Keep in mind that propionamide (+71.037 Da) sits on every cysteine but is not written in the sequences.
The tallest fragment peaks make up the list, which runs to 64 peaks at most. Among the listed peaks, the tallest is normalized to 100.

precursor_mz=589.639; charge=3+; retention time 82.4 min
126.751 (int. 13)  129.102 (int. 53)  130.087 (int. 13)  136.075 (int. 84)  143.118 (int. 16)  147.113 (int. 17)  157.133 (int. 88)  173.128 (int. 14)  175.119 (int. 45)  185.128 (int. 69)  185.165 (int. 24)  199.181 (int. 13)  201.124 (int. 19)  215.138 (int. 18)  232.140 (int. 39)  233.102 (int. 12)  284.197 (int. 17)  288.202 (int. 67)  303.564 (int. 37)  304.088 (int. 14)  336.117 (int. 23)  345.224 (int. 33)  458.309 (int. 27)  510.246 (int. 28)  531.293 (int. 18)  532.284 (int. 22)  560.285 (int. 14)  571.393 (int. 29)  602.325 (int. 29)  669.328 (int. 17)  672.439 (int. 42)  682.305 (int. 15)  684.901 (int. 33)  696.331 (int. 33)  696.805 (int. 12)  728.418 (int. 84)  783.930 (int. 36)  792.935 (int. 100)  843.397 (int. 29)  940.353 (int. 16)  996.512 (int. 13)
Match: EAAM[+15.9949]TSLM[+15.9949]DLTLLLGR
Confidence: 90%
Next best: none in contention
PTMs: oxidation on M4 and oxidation on M8 | Elemental formula: C74H131N19O26S2 | Theoretical neutral mass: 1765.8954 Da | Cleavages seen: 6 of 15 | Protein: Tubulin-specific chaperone D (TBCD, Q28205) | Protein positions: 881-896 | Residues the ladder does not order: E1-L10
Matched peaks:
y1 +R	175.119
y2 +G	232.140
y3 +L	345.224
y4 +L	458.309
y5 +L	571.393
y6 +T	672.439
Likely also present: DGYFWFMGR (2+, m/z 589.76): b3 336.117, y4 510.246, y5 696.331, y6 843.397

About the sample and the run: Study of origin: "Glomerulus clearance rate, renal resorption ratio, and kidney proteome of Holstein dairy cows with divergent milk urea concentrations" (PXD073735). Source species: Bos taurus. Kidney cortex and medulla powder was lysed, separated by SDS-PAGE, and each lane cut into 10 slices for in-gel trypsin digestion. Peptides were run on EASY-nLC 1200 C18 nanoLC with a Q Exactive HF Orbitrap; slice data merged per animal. Recorded for this sample: strain: German Holstein; material: kidney cortex and medulla; medium: total mixed ration, 15% crude protein. Protease used: trypsin. Which instrument? Q Exactive HF.